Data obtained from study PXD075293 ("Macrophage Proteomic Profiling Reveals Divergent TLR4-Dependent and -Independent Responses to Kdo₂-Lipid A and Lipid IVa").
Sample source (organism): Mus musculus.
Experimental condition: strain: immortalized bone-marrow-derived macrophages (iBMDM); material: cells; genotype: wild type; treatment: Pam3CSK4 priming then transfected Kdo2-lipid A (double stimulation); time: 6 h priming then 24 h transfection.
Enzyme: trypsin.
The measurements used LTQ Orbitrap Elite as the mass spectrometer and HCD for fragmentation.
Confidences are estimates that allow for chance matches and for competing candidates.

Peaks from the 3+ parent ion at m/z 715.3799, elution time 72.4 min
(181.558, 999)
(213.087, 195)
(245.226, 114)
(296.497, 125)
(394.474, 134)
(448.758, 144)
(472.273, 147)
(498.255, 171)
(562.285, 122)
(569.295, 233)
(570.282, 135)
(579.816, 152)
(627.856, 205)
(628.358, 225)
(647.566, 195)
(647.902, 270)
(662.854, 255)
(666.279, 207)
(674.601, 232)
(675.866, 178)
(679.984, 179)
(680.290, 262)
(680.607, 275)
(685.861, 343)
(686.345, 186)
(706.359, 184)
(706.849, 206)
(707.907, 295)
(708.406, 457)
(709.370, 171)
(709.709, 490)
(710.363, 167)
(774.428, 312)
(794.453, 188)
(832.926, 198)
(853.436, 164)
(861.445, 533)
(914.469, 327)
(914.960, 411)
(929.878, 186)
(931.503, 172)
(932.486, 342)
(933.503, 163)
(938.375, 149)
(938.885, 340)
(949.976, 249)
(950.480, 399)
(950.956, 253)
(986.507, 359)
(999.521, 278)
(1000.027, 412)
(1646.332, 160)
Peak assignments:
861.445: y16-18^2
709.709: p-17^3
1000.027: b18^2 iso1
950.480: b17^2 iso1
986.507: b9
685.861: y12^2
914.469: b16^2
774.428: b7
999.521: b18^2
949.976: b17^2
832.926: b15^2
794.453: y7
931.503: y8
709.370: p-18^3
710.363: b13-18^2
579.816: y10^2
Putative IDs: {"RFTAQGLPDLNHSQVYAVK": 0.90}
Theoretical neutral mass: 2143.1174 Da; Error: +0.2 ppm; Matched intensity: 36%; Bond coverage: 8 of 18; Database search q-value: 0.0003; Taxon: Mus musculus